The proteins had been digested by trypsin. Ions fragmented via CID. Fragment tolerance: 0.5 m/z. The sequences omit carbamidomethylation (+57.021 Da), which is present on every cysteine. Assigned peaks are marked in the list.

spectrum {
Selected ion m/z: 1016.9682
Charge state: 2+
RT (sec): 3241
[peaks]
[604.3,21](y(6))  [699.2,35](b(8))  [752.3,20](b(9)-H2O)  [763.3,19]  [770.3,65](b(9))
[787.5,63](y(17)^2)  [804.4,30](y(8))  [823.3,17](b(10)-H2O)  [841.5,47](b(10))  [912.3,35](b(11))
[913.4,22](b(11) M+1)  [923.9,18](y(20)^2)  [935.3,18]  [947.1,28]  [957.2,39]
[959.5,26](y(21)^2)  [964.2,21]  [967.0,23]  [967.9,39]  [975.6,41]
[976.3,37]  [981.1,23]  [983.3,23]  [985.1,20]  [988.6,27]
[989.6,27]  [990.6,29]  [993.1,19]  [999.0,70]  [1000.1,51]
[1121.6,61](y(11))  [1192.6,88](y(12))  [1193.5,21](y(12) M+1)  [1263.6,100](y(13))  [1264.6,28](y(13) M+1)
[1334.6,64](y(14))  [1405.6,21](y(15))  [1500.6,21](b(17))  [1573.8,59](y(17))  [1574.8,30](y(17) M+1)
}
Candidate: DASADPAAAAADTTSLADAEAK
Match confidence: 0.99
Elemental formula: C82H133N23O37 | Precursor error: -0.7 ppm | Bonds covered: 11 of 21 | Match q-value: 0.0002 | Neutral mass: 2031.922 Da | Residues the ladder does not order: S3-D5, P6-A7, D12-T14, S15-L16, D18-K22